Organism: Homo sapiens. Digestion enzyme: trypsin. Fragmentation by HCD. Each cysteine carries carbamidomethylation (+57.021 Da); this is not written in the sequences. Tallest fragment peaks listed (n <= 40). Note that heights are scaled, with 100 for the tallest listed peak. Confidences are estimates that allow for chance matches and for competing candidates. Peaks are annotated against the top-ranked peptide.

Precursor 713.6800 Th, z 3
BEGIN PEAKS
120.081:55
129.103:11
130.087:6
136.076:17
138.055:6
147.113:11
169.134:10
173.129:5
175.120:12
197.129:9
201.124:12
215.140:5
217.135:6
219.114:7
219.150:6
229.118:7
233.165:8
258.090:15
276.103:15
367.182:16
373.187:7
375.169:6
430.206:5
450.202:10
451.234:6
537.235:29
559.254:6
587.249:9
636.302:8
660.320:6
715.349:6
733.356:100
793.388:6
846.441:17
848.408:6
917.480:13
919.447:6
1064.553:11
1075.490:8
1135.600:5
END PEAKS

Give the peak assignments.
immonium F at 120.081, y1-H2O at 129.103, y1-NH3 at 130.087, y1 at 147.113, internal PV-CO at 169.134, internal PV at 197.129, internal AF at 219.114, b3-H2O at 258.090, b3 at 276.103, y7^2 at 367.182, internal PFQ at 373.187, b4 at 375.169, internal GPFQ at 430.206, y4 at 450.202, y5 at 537.235, internal PVSGMD at 587.249, y6 at 636.302, y7-H2O at 715.349, y7 at 733.356, y8 at 846.441, y9 at 917.480, y10 at 1064.553, b11 at 1075.490

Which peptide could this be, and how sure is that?
GSMVGPFQEAAFALPVSGMDK (99%)

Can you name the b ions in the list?
b3, b4 and b11.

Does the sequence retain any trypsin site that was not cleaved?
No missed sites.